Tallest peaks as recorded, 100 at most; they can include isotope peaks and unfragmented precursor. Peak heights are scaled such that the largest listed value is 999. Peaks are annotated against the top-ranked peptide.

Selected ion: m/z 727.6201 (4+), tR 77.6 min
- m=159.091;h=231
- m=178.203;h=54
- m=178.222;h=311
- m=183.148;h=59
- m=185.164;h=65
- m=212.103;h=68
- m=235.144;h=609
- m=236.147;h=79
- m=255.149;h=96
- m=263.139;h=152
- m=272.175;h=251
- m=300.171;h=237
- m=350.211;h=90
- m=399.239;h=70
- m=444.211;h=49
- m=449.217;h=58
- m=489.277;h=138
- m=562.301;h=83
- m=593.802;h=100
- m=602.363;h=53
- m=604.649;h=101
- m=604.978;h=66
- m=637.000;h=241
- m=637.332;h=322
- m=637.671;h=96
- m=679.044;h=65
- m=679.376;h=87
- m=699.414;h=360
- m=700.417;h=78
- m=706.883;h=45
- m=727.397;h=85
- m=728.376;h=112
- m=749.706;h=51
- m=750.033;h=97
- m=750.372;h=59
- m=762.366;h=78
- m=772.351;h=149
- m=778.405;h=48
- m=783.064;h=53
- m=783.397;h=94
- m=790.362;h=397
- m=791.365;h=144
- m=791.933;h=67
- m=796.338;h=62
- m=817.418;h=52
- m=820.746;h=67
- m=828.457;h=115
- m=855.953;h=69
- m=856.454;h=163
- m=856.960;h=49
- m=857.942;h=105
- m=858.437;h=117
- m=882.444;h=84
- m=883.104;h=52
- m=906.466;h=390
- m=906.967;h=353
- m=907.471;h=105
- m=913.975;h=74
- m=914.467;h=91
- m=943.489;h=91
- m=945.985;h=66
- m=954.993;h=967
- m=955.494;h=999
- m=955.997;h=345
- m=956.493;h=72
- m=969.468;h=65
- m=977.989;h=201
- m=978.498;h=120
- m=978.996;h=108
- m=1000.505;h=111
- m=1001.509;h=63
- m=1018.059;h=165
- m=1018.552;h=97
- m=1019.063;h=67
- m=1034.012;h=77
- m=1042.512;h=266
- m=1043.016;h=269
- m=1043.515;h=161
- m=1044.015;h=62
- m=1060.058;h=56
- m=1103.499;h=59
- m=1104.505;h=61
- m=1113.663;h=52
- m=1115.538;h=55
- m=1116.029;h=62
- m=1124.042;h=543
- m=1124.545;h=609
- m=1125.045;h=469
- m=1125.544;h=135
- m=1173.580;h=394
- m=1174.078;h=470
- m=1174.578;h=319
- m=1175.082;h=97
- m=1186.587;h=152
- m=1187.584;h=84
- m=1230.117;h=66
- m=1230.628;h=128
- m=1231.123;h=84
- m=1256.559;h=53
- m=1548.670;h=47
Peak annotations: [(489.277, "y4"), (602.363, "y5"), (699.414, "y6"), (350.211, "y6^2"), (828.457, "y7"), (943.489, "y8"), (1103.499, "y9"), (778.405, "y12^2"), (856.454, "y13^2"), (977.989, "y15^2"), (1042.512, "y16^2"), (1124.042, "y17^2"), (749.706, "y17^3"), (1173.580, "y18^2"), (1230.117, "y19^2"), (882.444, "y20^3"), (263.139, "b2"), (449.217, "b3"), (562.301, "b4"), (969.468, "y15-17^2"), (1034.012, "y16-17^2"), (1115.538, "y17-17^2"), (235.144, "a2"), (399.239, "internal VWL"), (159.091, "immonium W"), (236.147, "a2 iso1"), (700.417, "y6 iso1"), (856.960, "y13^2 iso1"), (978.498, "y15^2 iso1"), (978.996, "y15^2 iso2"), (1043.016, "y16^2 iso1"), (1043.515, "y16^2 iso2"), (1044.015, "y16^2 iso3"), (1104.505, "y9 iso1"), (1124.545, "y17^2 iso1"), (1125.045, "y17^2 iso2"), (1125.544, "y17^2 iso3"), (1174.078, "y18^2 iso1"), (1174.578, "y18^2 iso2"), (1175.082, "y18^2 iso3"), (1230.628, "y19^2 iso1"), (1231.123, "y19^2 iso2")]
Candidates, best first:
1. YVWLVYEQDRPLK[GG]C[Carbamidomethyl]DEPILSNR: 99%
Formula: C130H199N35O39S
Mass error: +4.4 ppm
Explained intensity: 46%
Bond coverage: 14 of 21
Protein's organism: Homo sapiens

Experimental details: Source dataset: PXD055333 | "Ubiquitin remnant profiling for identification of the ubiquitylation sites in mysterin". The sample was obtained from Homo sapiens. Sample details: strain: HEK293T; material: cells; genotype: mysterin RING finger and RZ finger mutant (H4014N/H4509A) overexpression; extract: K-ε-GG ubiquitin remnant peptide enrichment. Peptides were generated by digestion with trypsin. MS instrument: Orbitrap Fusion Lumos | fragmentation: HCD.